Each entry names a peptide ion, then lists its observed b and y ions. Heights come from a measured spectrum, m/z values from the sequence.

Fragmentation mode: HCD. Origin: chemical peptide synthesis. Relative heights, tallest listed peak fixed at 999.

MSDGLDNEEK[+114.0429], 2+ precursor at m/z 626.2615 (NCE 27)
219.080 559 b2
261.156 999 y1
334.107 200 b3
390.198 330 y2
391.128 170 b4
504.212 100 b5
519.241 170 y3
560.741 90 y9^2
619.239 70 b6
633.284 300 y4
748.311 559 y5
861.395 180 y6
862.325 90 b8
918.416 440 y7
991.367 130 b9
1033.443 749 y8
1120.475 959 y9

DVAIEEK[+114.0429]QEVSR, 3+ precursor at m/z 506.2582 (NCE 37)
175.119 290 y1
215.103 969 b2
262.151 649 y2
286.140 340 b3
361.219 589 y3
399.224 10 b4
430.733 120 y6^2
490.262 849 y4
495.254 40 y7^2
528.266 10 b5
559.775 50 y8^2
616.318 40 y9^2
618.321 999 y5
628.312 30 b10^2
651.836 20 y10^2
860.458 430 y6
989.501 450 y7
1118.544 599 y8

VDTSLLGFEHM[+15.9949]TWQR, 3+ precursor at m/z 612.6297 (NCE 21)
175.119 10 y1
215.103 370 b2
316.150 80 b3
403.182 30 b4
437.703 20 y6^2
502.224 20 y7^2
516.266 70 b5
575.759 70 y8^2
604.269 629 y9^2
629.350 60 b6
660.811 569 y10^2
717.353 280 y11^2
737.340 10 y5
760.869 360 y12^2
811.393 999 y13^2
868.907 480 y14^2
874.399 20 y6

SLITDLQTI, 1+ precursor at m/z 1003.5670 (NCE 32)
132.102 140 y1
201.123 809 b2
233.150 80 y2
314.207 609 b3
361.208 230 y3
415.255 440 b4
530.282 999 b5
643.366 460 b6
771.425 80 b7
872.472 120 b8

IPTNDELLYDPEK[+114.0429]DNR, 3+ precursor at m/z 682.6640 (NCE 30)
175.119 20 y1
211.144 30 b2
289.162 240 y2
312.192 10 b3
404.189 70 y3
426.235 10 b4
436.715 999 y6^2
494.228 110 y7^2
541.262 20 b5
575.760 50 y8^2
632.302 20 y9^2
646.327 140 y4
670.304 270 b6
775.369 100 y5
783.388 390 b7
810.879 10 y12^2
872.422 709 y6
896.472 200 b8
918.424 30 y14^2
966.950 40 y15^2
987.449 220 y7
1059.536 20 b9
1150.512 140 y8
1174.563 100 b10
1263.596 40 y9

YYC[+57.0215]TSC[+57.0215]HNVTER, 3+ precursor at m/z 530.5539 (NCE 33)
175.119 207 y1
304.162 57 y2
327.134 138 b2
378.193 149 y6^2
405.209 241 y3
458.209 126 y7^2
487.165 34 b3
501.725 264 y8^2
504.278 161 y4
552.249 413 y9^2
618.321 356 y5
632.264 999 y10^2
713.796 333 y11^2
755.379 241 y6
915.410 115 y7
1002.442 184 y8
1103.490 103 y9

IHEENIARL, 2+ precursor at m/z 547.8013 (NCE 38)
132.102 20 y1
251.150 390 b2
288.203 30 y2
359.240 50 y3
380.193 80 b3
472.324 40 y4
482.254 30 b8^2
491.259 500 y8^2
586.367 160 y5
623.278 50 b5
715.410 410 y6
736.362 20 b6
844.452 999 y7
981.511 70 y8

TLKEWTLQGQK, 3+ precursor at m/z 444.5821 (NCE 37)
147.113 607 y1
215.139 240 b2
230.629 13 y4^2
275.171 190 y2
287.171 13 y5^2
332.193 999 y3
343.234 89 b3
380.205 51 b6^2
460.251 569 y4
472.277 329 b4
559.304 51 y9^2
573.336 632 y5
658.356 177 b5
674.383 240 y6
759.404 139 b6
860.462 164 y7
989.505 126 y8

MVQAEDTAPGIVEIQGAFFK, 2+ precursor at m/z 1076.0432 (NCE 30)
147.113 40 y1
231.116 130 b2
294.181 70 y2
359.175 340 b3
430.212 170 b4
441.250 80 y3
512.287 20 y4
559.254 90 b5
569.308 170 y5
653.364 20 y12^2
674.281 40 b6
697.367 190 y6
775.329 70 b7
810.451 160 y7
846.366 70 b8
939.493 180 y8
1038.562 180 y9
1208.667 70 y11
1305.720 999 y12
1376.757 160 y13
1477.805 70 y14
1592.832 60 y15
1721.875 20 y16
1792.912 20 y17